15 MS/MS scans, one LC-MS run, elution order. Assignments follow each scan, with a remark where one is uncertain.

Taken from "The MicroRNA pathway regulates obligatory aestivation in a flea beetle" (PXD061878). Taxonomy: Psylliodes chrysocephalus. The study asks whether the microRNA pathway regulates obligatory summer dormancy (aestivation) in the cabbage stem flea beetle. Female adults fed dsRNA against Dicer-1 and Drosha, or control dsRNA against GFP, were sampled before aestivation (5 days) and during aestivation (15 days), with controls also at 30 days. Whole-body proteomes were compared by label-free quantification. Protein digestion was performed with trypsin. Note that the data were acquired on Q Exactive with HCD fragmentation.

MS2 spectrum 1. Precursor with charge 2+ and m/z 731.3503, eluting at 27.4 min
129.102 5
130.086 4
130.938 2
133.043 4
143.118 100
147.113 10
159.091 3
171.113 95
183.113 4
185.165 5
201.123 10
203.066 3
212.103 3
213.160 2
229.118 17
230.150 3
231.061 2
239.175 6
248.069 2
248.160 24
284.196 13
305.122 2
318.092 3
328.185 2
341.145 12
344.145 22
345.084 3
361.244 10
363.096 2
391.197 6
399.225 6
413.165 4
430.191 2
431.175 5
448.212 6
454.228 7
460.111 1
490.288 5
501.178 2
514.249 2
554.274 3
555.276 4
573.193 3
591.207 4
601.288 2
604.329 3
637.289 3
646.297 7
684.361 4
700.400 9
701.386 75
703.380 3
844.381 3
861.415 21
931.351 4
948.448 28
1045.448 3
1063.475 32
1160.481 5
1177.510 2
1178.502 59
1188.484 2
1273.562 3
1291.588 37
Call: AVLDDSC(cam)PNQ(deam)LTK
Match confidence: tentative, 50%
Could also be: AVLDDSC(cam)PNQ(deam)ITK, tentative, 50%
I/L variants: identical fragment masses.
Marked peaks for the leading candidate: 147.113 = y1, 248.160 = y2, 361.244 = y3, 490.288 = y4, 604.329 = y5, 701.386 = y6, 861.415 = y7, 948.448 = y8, 1063.475 = y9, 1178.502 = y10, 1291.588 = y11, 646.297 = y11^2, 171.113 = b2, 284.196 = b3, 399.225 = b4, 514.249 = b5, 601.288 = b6, 129.102 = y1-18, 130.086 = y1-17, 230.150 = y2-18, 684.361 = y6-17, 844.381 = y7-17, 1160.481 = y10-18, 1273.562 = y11-18, 637.289 = y11-18^2, 143.118 = a2, 185.165 = int. VL-28, 201.123 = int. LD-28, 203.066 = int. DS, 212.103 = int. PN, 213.160 = int. VL, 229.118 = int. LD, 231.061 = int. DD, 248.069 = int. SC(cam), 318.092 = int. DDS, 328.185 = int. VLD, 341.145 = int. PNQ(deam), 344.145 = int. LDD, 345.084 = int. DSC(cam)-18, 363.096 = int. DSC(cam), 431.175 = int. LDDS, 454.228 = int. PNQ(deam)L, 501.178 = int. C(cam)PNQ(deam), 555.276 = int. PNQ(deam)LT, 133.043 = imm(C(cam))

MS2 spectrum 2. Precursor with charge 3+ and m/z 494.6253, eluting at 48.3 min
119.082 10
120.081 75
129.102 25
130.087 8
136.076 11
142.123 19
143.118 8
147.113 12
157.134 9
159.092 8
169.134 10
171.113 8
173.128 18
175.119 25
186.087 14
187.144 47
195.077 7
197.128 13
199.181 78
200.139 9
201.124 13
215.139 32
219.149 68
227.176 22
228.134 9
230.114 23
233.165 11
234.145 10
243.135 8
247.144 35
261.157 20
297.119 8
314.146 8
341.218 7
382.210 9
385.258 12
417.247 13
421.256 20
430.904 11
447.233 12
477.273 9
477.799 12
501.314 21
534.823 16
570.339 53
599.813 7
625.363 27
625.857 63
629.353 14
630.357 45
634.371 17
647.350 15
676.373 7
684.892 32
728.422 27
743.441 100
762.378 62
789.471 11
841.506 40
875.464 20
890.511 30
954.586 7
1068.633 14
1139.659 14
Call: ITQANILVH(cam)IFR
Match confidence: fair, 70%
Could also be: other, speculative, 30%
Marked peaks: 175.119 = y1, 629.353 = y4, 728.422 = y5, 841.506 = y6, 421.256 = y6^2, 954.586 = y7, 477.799 = y7^2, 1068.633 = y8, 534.823 = y8^2, 570.339 = y9^2, 634.371 = y10^2, 684.892 = y11^2, 215.139 = b2, 625.857 = y10-17^2, 676.373 = y11-17^2, 197.128 = b2-18, 187.144 = a2, 314.146 = int. QAN, 341.218 = int. NIL, 120.081 = imm(F)

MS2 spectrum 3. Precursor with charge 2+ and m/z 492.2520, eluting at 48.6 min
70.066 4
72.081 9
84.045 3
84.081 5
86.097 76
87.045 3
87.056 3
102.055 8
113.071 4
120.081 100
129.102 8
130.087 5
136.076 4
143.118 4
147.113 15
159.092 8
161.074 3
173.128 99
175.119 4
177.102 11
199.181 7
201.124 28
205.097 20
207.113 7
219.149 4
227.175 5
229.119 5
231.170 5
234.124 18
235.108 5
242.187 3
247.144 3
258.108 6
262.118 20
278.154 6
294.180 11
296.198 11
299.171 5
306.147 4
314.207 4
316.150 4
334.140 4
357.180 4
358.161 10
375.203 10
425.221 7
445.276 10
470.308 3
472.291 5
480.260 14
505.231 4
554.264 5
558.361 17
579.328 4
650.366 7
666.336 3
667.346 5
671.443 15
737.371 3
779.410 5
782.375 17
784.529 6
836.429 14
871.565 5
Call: ISDIEYSR at M+1
Match confidence: tentative, 45%
Could also be: other, tentative, 55%
Marked peaks: 175.119 = y1, 425.221 = y3, 554.264 = y4, 667.346 = y5, 782.375 = y6, 201.124 = b2, 316.150 = b3, 173.128 = a2, 358.161 = int. DIE, 84.045 = imm(E-18), 86.097 = imm(L/I), 102.055 = imm(E), 136.076 = imm(Y)

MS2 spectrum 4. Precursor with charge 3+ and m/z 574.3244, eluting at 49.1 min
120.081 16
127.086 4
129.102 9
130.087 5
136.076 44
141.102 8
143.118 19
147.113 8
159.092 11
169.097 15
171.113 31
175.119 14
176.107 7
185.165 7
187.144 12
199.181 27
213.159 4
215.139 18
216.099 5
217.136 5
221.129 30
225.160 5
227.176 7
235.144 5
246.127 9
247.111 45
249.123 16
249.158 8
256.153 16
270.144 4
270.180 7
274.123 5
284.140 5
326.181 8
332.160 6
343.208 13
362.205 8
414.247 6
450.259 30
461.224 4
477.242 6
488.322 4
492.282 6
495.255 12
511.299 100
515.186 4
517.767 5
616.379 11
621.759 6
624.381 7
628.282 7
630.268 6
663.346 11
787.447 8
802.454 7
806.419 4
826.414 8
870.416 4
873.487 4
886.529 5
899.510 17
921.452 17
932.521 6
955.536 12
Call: AVVPATGPAPAYLPAPAR at M+2
Match confidence: firm, 99%
Backbone bonds with an ion: 9 of 17 | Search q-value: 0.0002 | Organism: Psylliodes chrysocephalus
Marked peaks: 175.119 = y1, 343.208 = y3, 414.247 = y4, 511.299 = y5, 256.153 = y5^2, 624.381 = y6, 787.447 = y7, 955.536 = y9, 171.113 = b2, 270.180 = b3, 932.521 = b11, 326.181 = y3-17, 143.118 = a2, 270.144 = int. PAT, 332.160 = int. PAY, 495.255 = int. PATGPA, 136.076 = imm(Y)

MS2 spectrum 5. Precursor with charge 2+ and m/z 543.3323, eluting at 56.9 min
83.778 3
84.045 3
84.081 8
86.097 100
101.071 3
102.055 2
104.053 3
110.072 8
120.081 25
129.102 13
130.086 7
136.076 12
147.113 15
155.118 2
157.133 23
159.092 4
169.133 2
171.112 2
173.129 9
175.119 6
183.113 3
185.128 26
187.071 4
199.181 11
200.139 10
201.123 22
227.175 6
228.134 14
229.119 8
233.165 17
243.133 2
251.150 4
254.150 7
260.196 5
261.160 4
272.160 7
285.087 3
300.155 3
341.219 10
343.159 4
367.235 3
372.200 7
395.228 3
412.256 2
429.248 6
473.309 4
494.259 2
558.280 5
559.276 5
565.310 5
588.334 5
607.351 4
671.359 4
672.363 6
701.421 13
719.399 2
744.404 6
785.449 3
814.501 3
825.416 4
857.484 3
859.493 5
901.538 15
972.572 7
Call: IASILN(deam)NLVK
Match confidence: good, 95%
Backbone bonds with an ion: 7 of 9 | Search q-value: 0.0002 | Organism: Psylliodes chrysocephalus
Marked peaks: 147.113 = y1, 473.309 = y4, 588.334 = y5, 701.421 = y6, 814.501 = y7, 901.538 = y8, 972.572 = y9, 185.128 = b2, 272.160 = b3, 129.102 = y1-18, 130.086 = y1-17, 254.150 = b3-18, 367.235 = b4-18, 157.133 = a2, 173.129 = int. SI-28, 183.113 = int. SI-18, 199.181 = int. IL-28, 200.139 = int. NL-28, 201.123 = int. SI, 227.175 = int. IL, 228.134 = int. NL, 229.119 = int. LN(deam), 343.159 = int. LN(deam)N, 84.081 = imm(K-17), 86.097 = imm(L/I)

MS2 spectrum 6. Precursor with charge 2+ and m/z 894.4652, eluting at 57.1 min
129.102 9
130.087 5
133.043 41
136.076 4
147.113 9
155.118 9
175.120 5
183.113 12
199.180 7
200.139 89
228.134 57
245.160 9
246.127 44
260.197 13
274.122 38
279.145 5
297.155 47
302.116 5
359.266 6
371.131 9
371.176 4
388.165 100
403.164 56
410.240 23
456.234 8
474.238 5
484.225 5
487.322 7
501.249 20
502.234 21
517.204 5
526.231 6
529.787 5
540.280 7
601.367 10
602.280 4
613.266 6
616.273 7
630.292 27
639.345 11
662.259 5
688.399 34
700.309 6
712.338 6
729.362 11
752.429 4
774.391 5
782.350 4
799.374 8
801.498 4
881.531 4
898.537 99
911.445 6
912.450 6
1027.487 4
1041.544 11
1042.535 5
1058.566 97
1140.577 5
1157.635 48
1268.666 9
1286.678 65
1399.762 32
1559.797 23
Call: NIC(cam)IEVC(cam)PISNQVLK at M+1
Match confidence: firm, 99%
Backbone bonds with an ion: 12 of 14 | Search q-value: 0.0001 | Organism: Psylliodes chrysocephalus
Marked peaks: 147.113 = y1, 260.197 = y2, 359.266 = y3, 487.322 = y4, 601.367 = y5, 688.399 = y6, 898.537 = y8, 1058.566 = y9, 529.787 = y9^2, 1157.635 = y10, 1286.678 = y11, 1399.762 = y12, 1559.797 = y13, 228.134 = b2, 388.165 = b3, 501.249 = b4, 630.292 = b5, 729.362 = b6, 129.102 = y1-18, 130.087 = y1-17, 1041.544 = y9-17, 1268.666 = y11-18, 484.225 = b4-17, 613.266 = b5-17, 712.338 = b6-17, 200.139 = a2, 246.127 = int. IC(cam)-28, 274.122 = int. IC(cam), 371.176 = int. C(cam)PI, 403.164 = int. C(cam)IE, 502.234 = int. C(cam)IEV, 540.280 = int. PISNQ, 639.345 = int. PISNQV, 133.043 = imm(C(cam))

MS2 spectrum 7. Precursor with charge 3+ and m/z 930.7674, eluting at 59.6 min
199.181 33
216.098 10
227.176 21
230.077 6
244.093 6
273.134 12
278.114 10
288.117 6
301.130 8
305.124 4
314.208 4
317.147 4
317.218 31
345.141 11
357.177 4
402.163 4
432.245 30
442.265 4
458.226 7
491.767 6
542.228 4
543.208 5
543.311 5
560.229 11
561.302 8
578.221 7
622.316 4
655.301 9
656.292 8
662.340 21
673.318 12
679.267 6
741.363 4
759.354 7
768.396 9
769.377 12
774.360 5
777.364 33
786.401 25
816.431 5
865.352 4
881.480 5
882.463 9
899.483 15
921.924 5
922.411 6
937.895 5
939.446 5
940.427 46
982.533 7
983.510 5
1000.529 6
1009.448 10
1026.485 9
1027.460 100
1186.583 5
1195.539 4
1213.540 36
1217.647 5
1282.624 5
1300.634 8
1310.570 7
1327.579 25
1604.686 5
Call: IISQTNEITADGGYNWSYDTEN(deam)GIK
Match confidence: firm, 99%
Backbone bonds with an ion: 17 of 24 | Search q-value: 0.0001 | Organism: Psylliodes chrysocephalus
Marked peaks: 317.218 = y3, 432.245 = y4, 662.340 = y6, 777.364 = y7, 940.427 = y8, 1027.460 = y9, 1213.540 = y10, 1327.579 = y11, 1604.686 = y14, 227.176 = b2, 314.208 = b3, 442.265 = b4, 543.311 = b5, 786.401 = b7, 899.483 = b8, 1000.529 = b9, 1186.583 = b11, 1300.634 = b13, 759.354 = y7-18, 922.411 = y8-18, 1009.448 = y9-18, 1195.539 = y10-18, 937.895 = y17-17^2, 768.396 = b7-18, 769.377 = b7-17, 881.480 = b8-18, 882.463 = b8-17, 983.510 = b9-17, 1282.624 = b13-18, 199.181 = a2, 216.098 = int. SQ, 230.077 = int. DGG, 244.093 = int. NE, 273.134 = int. NW-28, 278.114 = int. YN, 288.117 = int. TAD, 301.130 = int. NW, 317.147 = int. SQT, 345.141 = int. TNE, 357.177 = int. NEI, 458.226 = int. TNEI

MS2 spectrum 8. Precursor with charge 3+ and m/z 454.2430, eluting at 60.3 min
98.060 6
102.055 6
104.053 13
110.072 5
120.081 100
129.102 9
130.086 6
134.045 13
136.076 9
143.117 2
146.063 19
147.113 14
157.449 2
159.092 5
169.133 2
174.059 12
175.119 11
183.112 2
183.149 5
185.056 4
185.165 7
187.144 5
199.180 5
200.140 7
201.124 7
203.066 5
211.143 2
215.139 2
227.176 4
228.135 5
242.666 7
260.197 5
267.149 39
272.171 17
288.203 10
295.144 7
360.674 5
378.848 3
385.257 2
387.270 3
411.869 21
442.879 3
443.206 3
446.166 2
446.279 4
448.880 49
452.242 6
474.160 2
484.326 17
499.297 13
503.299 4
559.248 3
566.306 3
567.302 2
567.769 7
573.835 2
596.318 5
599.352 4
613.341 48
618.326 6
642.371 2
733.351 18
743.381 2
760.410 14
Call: LLEEFEDPVLR at M+1
Match confidence: fair, 75%
Could also be: other, speculative, 25%
Marked peaks: 175.119 = y1, 288.203 = y2, 387.270 = y3, 484.326 = y4, 242.666 = y4^2, 599.352 = y5, 227.176 = b2, 199.180 = a2, 102.055 = imm(E), 120.081 = imm(F)

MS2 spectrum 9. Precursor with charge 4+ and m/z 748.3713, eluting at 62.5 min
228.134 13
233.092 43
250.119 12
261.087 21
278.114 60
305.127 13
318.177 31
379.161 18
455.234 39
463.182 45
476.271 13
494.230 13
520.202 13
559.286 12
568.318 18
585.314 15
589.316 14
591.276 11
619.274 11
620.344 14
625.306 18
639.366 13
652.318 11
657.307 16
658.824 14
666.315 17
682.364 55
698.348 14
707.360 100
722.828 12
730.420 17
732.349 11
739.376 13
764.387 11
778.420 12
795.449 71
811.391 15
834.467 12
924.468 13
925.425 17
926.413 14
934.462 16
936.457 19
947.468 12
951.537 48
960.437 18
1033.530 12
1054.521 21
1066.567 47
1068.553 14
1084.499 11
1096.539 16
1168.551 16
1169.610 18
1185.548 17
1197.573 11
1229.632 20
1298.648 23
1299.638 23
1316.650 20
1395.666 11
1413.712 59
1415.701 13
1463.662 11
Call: YNTC(cam)LWLHSGVMLPSYDGVINLHGNK at M+2
Match confidence: firm, 99%
Backbone bonds with an ion: 13 of 25 | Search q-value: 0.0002 | Organism: Psylliodes chrysocephalus
Marked peaks: 318.177 = y3, 455.234 = y4, 568.318 = y5, 682.364 = y6, 795.449 = y7, 951.537 = y9, 476.271 = y9^2, 1066.567 = y10, 1229.632 = y11, 1316.650 = y12, 658.824 = y12^2, 1413.712 = y13, 707.360 = y13^2, 278.114 = b2, 379.161 = b3, 666.315 = b11^2, 778.420 = y7-17, 1298.648 = y12-18, 1299.638 = y12-17, 698.348 = y13-18^2, 261.087 = b2-17, 657.307 = b11-18^2, 722.828 = b12-18^2, 250.119 = a2, 228.134 = int. IN, 463.182 = int. PSYD, 520.202 = int. PSYDG, 619.274 = int. PSYDGV

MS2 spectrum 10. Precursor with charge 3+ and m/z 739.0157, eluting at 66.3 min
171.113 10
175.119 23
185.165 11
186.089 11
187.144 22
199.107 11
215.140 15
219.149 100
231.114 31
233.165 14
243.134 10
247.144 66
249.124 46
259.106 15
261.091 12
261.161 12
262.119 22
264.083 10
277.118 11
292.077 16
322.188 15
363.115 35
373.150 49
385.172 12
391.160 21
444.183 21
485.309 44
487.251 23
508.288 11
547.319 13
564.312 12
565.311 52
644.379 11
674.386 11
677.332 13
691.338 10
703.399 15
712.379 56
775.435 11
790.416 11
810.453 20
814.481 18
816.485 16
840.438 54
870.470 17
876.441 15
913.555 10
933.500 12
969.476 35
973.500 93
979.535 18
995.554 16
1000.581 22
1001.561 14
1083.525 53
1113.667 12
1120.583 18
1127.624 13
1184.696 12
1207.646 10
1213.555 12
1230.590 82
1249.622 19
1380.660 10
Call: EFNAEELMEFYSTHPQLK at M+2
Match confidence: good, 90%
Backbone bonds with an ion: 8 of 17 | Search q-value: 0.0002 | Organism: Psylliodes chrysocephalus
Marked peaks: 485.309 = y4, 810.453 = y7, 973.500 = y8, 1120.583 = y9, 1249.622 = y10, 1380.660 = y11, 277.118 = b2, 391.160 = b3, 259.106 = b2-18, 373.150 = b3-18, 444.183 = b4-18, 249.124 = a2

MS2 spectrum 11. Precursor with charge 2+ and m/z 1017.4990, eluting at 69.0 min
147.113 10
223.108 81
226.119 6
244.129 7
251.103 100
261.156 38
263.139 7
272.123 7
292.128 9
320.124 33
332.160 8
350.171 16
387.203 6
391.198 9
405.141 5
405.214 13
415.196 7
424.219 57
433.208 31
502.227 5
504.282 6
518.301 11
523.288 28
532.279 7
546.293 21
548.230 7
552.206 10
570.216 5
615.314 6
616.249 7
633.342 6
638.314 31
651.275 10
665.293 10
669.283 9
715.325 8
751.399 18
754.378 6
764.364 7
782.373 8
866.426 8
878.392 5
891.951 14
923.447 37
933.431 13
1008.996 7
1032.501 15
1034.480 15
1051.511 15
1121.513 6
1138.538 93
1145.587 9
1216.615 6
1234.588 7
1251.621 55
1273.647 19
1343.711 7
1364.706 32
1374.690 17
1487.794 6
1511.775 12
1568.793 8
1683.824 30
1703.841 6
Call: SYVN(deam)GFLLSQGDIDVYNK at M+1
Match confidence: good, 90%
Backbone bonds with an ion: 16 of 17 | Organism: Psylliodes chrysocephalus
Marked peaks: 147.113 = y1, 261.156 = y2, 424.219 = y3, 523.288 = y4, 638.314 = y5, 751.399 = y6, 866.426 = y7, 923.447 = y8, 1051.511 = y9, 1138.538 = y10, 1251.621 = y11, 1364.706 = y12, 1511.775 = y13, 1568.793 = y14, 1683.824 = y15, 891.951 = y16^2, 251.103 = b2, 350.171 = b3, 669.283 = b6, 782.373 = b7, 244.129 = y2-17, 1034.480 = y9-17, 1121.513 = y10-17, 1234.588 = y11-17, 332.160 = b3-18, 651.275 = b6-18, 764.364 = b7-18, 223.108 = a2, 754.378 = a7, 263.139 = int. YV, 272.123 = int. VN(deam)G, 320.124 = int. N(deam)GF, 433.208 = int. N(deam)GFL

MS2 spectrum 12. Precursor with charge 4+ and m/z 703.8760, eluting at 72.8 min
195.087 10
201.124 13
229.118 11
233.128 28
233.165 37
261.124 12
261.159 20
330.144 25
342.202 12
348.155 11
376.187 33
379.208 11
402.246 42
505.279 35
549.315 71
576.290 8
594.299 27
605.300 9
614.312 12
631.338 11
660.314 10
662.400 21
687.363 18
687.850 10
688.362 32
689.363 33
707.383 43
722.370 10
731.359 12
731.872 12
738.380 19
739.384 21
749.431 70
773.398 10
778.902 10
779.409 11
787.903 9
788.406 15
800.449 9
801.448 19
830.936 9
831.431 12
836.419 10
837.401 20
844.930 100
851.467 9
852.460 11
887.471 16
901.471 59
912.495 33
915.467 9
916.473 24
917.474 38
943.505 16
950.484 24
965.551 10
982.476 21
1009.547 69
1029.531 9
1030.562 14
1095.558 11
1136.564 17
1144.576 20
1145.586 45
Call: HGLASQIPQSAHFSLNLPYSIFGLGR at M+2
Match confidence: firm, 99%
Backbone bonds with an ion: 15 of 25 | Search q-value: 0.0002 | Organism: Psylliodes chrysocephalus
Marked peaks: 402.246 = y4, 549.315 = y5, 662.400 = y6, 749.431 = y7, 912.495 = y8, 1009.547 = y9, 505.279 = y9^2, 195.087 = b2, 379.208 = b4, 594.299 = b6, 707.383 = b7, 614.312 = b12^2, 687.850 = b13^2, 731.359 = b14^2, 787.903 = b15^2, 844.930 = b16^2, 901.471 = b17^2, 887.471 = y16-18^2, 576.290 = b6-18, 915.467 = b9-17, 778.902 = b15-18^2, 836.419 = b16-17^2, 201.124 = int. SL, 233.128 = int. PY-28, 233.165 = int. IF-28, 261.124 = int. PY, 261.159 = int. IF, 330.144 = int. PYS-18, 348.155 = int. PYS, 779.409 = b15-18^2 iso1, 788.406 = b15^2 iso1, 916.473 = b9-17 iso1, 917.474 = b9-17 iso2

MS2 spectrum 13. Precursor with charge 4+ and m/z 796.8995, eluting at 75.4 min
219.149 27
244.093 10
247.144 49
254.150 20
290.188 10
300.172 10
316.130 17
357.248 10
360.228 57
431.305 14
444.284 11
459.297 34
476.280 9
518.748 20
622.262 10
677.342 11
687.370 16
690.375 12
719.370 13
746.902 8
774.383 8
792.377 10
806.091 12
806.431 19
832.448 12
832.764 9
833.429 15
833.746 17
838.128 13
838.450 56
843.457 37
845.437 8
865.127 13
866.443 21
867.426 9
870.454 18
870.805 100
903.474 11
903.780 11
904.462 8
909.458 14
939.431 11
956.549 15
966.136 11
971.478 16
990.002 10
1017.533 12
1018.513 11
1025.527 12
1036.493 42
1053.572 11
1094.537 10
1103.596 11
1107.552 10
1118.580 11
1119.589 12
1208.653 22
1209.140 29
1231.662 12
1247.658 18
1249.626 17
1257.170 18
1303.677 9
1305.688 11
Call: ASLWEVGLDYAHETGHGIGSFLGVNESPIK at M+1
Match confidence: good, 90%
Backbone bonds with an ion: 14 of 29 | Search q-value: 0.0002 | Organism: Psylliodes chrysocephalus
Marked peaks: 357.248 = y3, 444.284 = y4, 687.370 = y6, 843.457 = y8, 956.549 = y9, 1103.596 = y10, 1247.658 = y12, 806.431 = y16^2, 990.002 = y19^2, 1025.527 = y20^2, 1249.626 = y24^2, 833.429 = y24^3, 866.443 = y25^3, 909.458 = y26^3, 971.478 = b9, 254.150 = b3-18, 838.450 = b8-18

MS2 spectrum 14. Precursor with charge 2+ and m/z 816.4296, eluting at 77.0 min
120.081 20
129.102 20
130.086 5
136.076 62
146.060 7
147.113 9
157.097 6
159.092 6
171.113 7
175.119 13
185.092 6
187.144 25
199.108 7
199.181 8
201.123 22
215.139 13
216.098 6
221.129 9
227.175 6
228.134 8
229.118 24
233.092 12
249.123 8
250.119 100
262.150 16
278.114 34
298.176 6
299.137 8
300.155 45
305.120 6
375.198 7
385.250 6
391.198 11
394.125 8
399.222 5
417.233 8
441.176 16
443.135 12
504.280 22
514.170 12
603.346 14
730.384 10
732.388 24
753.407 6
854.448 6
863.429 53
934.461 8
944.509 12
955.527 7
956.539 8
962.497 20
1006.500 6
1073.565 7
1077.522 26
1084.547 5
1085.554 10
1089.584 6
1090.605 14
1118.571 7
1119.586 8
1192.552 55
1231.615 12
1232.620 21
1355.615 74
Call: DIAVFETTGFYPIR at M+3
Match confidence: speculative, 30%
Could also be: IDLAEKNDM(ox)INVLK, speculative, 15%; other, tentative, 55%
Different peptides fit this precursor.
Marked peaks for the leading candidate: 175.119 = y1, 385.250 = y3, 229.118 = b2, 300.155 = b3, 399.222 = b4, 934.461 = b9, 201.123 = a2, 120.081 = imm(F), 136.076 = imm(Y)

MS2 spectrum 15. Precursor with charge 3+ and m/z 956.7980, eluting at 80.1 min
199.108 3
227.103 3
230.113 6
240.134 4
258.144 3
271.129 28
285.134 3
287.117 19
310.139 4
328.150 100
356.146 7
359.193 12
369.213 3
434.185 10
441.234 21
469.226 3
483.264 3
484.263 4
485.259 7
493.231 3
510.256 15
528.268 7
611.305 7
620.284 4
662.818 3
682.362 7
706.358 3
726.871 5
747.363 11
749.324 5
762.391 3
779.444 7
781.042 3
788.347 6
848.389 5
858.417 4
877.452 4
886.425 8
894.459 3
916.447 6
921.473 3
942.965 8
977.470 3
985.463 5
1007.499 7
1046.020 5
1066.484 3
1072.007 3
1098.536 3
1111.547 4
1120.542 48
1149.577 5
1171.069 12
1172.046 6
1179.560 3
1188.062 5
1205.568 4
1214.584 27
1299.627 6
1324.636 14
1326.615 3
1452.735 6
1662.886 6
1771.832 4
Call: (fo)-ELGLSTPEELGFDKPELHVESVFHM
Match confidence: good, 90%
Backbone bonds with an ion: 18 of 24 | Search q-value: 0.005 | Organism: Psylliodes chrysocephalus
Marked peaks: 287.117 = y2, 434.185 = y3, 620.284 = y5, 749.324 = y6, 848.389 = y7, 985.463 = y8, 493.231 = y8^2, 1098.536 = y9, 1324.636 = y11, 662.818 = y11^2, 1452.735 = y12, 726.871 = y12^2, 1771.832 = y15, 886.425 = y15^2, 942.965 = y16^2, 1007.499 = y17^2, 1072.007 = y18^2, 1120.542 = y19^2, 1171.069 = y20^2, 1214.584 = y21^2, 1299.627 = y23^2, 271.129 = b2, 328.150 = b3, 441.234 = b4, 528.268 = b5, 1111.547 = y19-18^2, 1205.568 = y21-18^2, 310.139 = b3-18, 510.256 = b5-18, 611.305 = b6-18, 199.108 = int. TP, 227.103 = int. PE, 240.134 = int. GLS-18, 258.144 = int. GLS, 285.134 = int. FH, 356.146 = int. PEE, 359.193 = int. GLST, 469.226 = int. PEEL